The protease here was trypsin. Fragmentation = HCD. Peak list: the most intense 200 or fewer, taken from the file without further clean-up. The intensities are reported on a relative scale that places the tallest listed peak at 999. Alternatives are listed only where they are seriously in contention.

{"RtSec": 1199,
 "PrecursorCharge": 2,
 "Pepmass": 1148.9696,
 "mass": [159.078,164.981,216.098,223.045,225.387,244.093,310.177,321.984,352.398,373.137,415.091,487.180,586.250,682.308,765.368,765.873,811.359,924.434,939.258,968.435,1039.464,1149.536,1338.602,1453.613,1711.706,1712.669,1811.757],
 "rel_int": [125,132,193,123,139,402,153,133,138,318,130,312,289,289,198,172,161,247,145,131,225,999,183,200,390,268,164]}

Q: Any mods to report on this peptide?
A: No, none.

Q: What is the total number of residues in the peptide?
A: 19 residues in total.

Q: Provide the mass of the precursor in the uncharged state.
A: 2295.925 Da, from (m/z − 1.00728) × 2.

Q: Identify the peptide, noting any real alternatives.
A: NEENVEEDNNADLENEEYK (0.99)

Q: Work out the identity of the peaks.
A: b(2) (244.093), y(14) (1711.706), b(3) (373.137), b(4) (487.180), b(5) (586.250), y(5) (682.308), b(15)-NH3 (1712.669), y(7) (924.434), y(8) (1039.464), y(12) (1453.613), a(2) (216.098), y(11) (1338.602), y(6) (811.359), y(2) (310.177)